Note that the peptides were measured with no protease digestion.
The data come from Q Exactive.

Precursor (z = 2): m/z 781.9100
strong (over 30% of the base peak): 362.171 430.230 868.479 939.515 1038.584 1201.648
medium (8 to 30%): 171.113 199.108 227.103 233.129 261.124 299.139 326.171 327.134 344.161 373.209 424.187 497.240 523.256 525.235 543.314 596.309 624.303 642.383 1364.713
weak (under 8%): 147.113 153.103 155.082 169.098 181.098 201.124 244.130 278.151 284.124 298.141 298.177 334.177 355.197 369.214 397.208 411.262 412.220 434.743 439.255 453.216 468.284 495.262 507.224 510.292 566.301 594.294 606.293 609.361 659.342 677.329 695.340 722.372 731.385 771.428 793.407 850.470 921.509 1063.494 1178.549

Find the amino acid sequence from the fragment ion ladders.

Neutral precursor mass: 1561.805 Da, from m/z 781.9100 at charge 2+.

y ions read from the C-terminal end; the starting point is water plus a proton (19.018):
y1 147.113: +128.095 = K
y3 373.209: +226.096 = perhaps E + P (order unknown)
y4 430.230: +57.021 = G
y5 543.314: +113.084 = L/I
y6 642.383: +99.069 = V
y7 771.428: +129.045 = E
y8 868.479: +97.051 = P
y9 939.515: +71.036 = A
y10 1038.584: +99.069 = V
y11 1201.648: +163.064 = Y
y12 1364.713: +163.065 = Y
Going from the last y ion to the whole peptide (MH+): 198.10 = perhaps P + T (order unknown)

Here is the b series, read from the N-terminus and starting from a proton (1.007):
b2 199.108: +198.101 = perhaps P + T (order unknown)
b3 362.171: +163.063 = Y
b4 525.235: +163.064 = Y
b5 624.303: +99.068 = V
b6 695.340: +71.037 = A

These steps get as far as [gap 198.101]YYVAPEVLG[gap 226.096]K, leaving the gaps open. Read L as L or I.

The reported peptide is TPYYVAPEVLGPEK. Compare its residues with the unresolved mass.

198.101: TP, 198.100 by calculation
226.096: PE, 226.095 by calculation
Peptide mass: 1561.803 Da (calculated).

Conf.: 99%
Assignments: 147.113 is y1, 155.082 is internal-GP, 169.098 is internal-AP, 171.113 is a2, 181.098 is b2-H2O, 199.108 is b2, 227.103 is internal-PE, 233.129 is internal-PY-CO, 261.124 is internal-PY, 284.124 is internal-GPE, 298.141 is internal-APE, 299.139 is internal-YY-CO, 326.171 is internal-PEV, 327.134 is internal-YY, 334.177 is a3, 344.161 is b3-H2O, 355.197 is y3-H2O, 362.171 is b3, 373.209 is y3, 397.208 is internal-VAPE, 412.220 is y4-H2O, 424.187 is internal-PYY, 430.230 is y4, 434.743 is y8^2, 439.255 is internal-PEVL, 497.240 is a4, 507.224 is b4-H2O, 523.256 is internal-PYYV, 525.235 is b4, 543.314 is y5, 594.294 is internal-PYYVA, 596.309 is a5, 606.293 is b5-H2O, 624.303 is b5, 642.383 is y6, 677.329 is b6-H2O, 695.340 is b6, 731.385 is y13^2, 771.428 is y7, 850.470 is y8-H2O, 868.479 is y8, 921.509 is y9-H2O, 939.515 is y9, 1038.584 is y10, 1201.648 is y11, 1364.713 is y12